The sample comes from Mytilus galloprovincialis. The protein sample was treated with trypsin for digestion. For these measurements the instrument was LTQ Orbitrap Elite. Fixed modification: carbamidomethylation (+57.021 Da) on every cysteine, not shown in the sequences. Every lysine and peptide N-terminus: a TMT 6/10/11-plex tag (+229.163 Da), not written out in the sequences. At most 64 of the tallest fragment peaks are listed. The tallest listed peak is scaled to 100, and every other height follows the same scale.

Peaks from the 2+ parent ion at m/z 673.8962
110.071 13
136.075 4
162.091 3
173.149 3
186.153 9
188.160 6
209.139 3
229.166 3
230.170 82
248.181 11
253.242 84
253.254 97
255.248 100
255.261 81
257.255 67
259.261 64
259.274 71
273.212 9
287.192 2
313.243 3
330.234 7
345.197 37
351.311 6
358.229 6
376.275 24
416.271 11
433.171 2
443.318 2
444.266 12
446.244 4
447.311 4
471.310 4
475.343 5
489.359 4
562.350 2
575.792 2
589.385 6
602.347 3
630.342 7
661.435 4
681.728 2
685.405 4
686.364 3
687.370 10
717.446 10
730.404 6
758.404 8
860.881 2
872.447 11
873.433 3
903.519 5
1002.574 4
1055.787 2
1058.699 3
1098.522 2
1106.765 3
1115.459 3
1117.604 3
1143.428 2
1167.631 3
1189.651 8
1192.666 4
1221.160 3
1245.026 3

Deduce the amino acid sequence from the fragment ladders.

Precursor record: m/z 673.8962 | charge 2+ | neutral mass 1345.778 Da.

The y ladder begins at 19.018 (water plus a proton) and is read from the C-terminus:
y1 376.275: +357.257 = K(+229.16)
y2 475.343: +99.068 = V
y3 589.385: +114.042 = N
y 717.446: +128.061 = a gap that fits Q, or A + G (order open)
y 903.519: +186.073 = W
Whole peptide (MH+) minus the last y ion: 443.27 = a gap that fits D + V, after taking off the terminal +229.16 (order open)

b ions read from the N-terminal end; the starting point is a proton (1.007):
b1 345.197: +344.190 = a mass that would fit D, after taking off the terminal +229.16
b2 444.266: +99.069 = V
b3 630.342: +186.076 = W
b4 687.370: +57.028 = G
b5 758.404: +71.034 = A
b6 872.447: +114.043 = N
Remaining mass between the last b ion and MH+ - H2O: 456.33 = a gap that fits K(+229.16) + V (order open)

From these steps alone: [gap 344.190]VWGANVK.

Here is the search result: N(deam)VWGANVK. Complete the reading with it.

344.190 Da is (tmt)-N(deam), whose residues add up to 344.190.
Peptide mass: 1345.776 Da (calculated).

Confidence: 0.99
Fragment assignments: y1 376.275 | y2 475.343 | y3 589.385 | y5 717.446 | y6 903.519 | b1 345.197 | b2 444.266 | b3 630.342 | b4 687.370 | b5 758.404 | b6 872.447 | a2 416.271 | a3 602.347 | a5 730.404 | tag ion 230.170